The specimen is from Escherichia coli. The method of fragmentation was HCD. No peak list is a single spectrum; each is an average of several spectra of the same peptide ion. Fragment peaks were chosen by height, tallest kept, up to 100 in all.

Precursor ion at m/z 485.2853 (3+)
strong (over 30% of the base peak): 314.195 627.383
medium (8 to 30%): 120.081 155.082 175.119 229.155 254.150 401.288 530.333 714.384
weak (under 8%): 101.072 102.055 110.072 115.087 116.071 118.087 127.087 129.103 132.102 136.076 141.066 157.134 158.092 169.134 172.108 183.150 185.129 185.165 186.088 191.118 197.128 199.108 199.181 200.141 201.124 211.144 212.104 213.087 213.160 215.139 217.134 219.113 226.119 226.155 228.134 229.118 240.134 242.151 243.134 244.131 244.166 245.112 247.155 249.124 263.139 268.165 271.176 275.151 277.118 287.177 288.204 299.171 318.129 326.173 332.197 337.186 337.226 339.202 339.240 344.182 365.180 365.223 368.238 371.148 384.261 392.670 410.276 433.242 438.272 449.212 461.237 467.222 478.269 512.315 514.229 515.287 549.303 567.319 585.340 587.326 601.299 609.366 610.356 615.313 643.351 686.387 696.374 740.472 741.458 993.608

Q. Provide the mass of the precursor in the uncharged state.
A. (m/z − 1.00728) × 3 = 1452.834 Da.

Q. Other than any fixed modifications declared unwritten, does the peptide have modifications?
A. No reportable modification.

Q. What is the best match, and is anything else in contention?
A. LAFEPGVIPELLR
Assignment confidence: 99%
Next best: none

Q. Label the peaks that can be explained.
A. 175.119 = y1, 288.204 = y2, 401.288 = y3, 530.333 = y4, 627.383 = y5, 314.195 = y5++, 740.472 = y6, 993.608 = y9, 185.129 = b2, 332.197 = b3, 461.237 = b4, 615.313 = b6, 714.384 = b7, 158.092 = y1-NH3, 271.176 = y2-NH3, 384.261 = y3-NH3, 512.315 = y4-H2O, 610.356 = y5-NH3, 696.374 = b7-H2O, 157.134 = a2, 433.242 = a4, 587.326 = a6, 686.387 = a7, 127.087 = PG-CO internal, 155.082 = PG internal, 183.150 = IP-CO internal, 185.165 = VI-CO internal, 191.118 = AF-CO internal, 211.144 = IP internal, 213.160 = VI internal, 215.139 = EL-CO internal, 219.113 = AF internal, 243.134 = EL internal, 249.124 = FE-CO internal, 254.150 = PGV internal, 277.118 = FE internal, 102.055 = imm E, 120.081 = imm F

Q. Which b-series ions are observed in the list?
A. b2, b3, b4, b6 and b7.

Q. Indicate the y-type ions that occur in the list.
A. y1, y2, y3, y4, y5, y6 and y9.

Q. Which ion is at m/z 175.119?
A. m/z 175.119 = y1; the last residue (R), charge 1+.